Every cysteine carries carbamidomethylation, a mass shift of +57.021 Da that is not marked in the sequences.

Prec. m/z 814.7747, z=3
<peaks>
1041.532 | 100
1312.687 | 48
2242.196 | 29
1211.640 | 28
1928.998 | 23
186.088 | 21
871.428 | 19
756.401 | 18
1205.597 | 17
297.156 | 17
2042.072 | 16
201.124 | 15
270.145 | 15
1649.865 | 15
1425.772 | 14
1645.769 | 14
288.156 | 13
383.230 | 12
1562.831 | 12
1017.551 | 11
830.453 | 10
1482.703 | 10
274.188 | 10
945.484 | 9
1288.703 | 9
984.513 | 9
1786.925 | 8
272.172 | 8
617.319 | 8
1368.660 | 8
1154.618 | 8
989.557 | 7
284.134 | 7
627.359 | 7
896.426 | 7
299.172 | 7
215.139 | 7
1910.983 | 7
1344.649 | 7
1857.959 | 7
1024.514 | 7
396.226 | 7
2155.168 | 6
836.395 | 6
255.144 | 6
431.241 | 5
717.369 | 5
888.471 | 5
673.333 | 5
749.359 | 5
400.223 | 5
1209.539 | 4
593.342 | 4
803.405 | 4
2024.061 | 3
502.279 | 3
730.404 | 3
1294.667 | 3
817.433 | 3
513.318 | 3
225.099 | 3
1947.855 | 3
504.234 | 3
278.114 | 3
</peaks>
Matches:
#1 SLSLIAAHSHITGLGLDENLQPR	confident, 99%
Chemical formula: C106H176N32O34 | Precursor mass error: -0.2 ppm | Intensity explained: 69% | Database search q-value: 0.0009 | Source protein: RuvB-like protein 2 (RVB2, Q12464) | Taxon: Saccharomyces cerevisiae | Measured neutral mass: 2441.302 Da
Assigned peaks: 1041.532 = y9 | 1312.687 = y12 | 2242.196 = y21 | 1211.640 = y11 | 1928.998 = y18 | 871.428 = y7 | 756.401 = y6 | 2042.072 = y19 | 201.124 = b2 | 270.145 = b3-H2O | 1649.865 = y15 | 1425.772 = y13 | 288.156 = b3 | 383.230 = b4-H2O | 1562.831 = y14 | 1017.551 = b10 | 1288.703 = b13 | 984.513 = y8 | 1786.925 = y16 | 272.172 = y2 | 1154.618 = y10 | 989.557 = a10 | 627.359 = y5 | 215.139 = internal IT | 1910.983 = y18-H2O | 1857.959 = y17 | 1024.514 = y9-NH3 | 2155.168 = y20 | 255.144 = y2-NH3 | 2024.061 = y19-H2O | 1294.667 = y12-H2O | 513.318 = y4 | 225.099 = internal HS

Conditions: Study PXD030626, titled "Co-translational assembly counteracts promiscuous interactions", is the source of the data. The sample material stems from Saccharomyces cerevisiae. Sample conditions: material: affinity pull-down eluate. enzyme=trypsin. Instrument of acquisition: Orbitrap Fusion Lumos. Where isotope peaks gave a fragment's charge, it was converted to its singly charged m/z.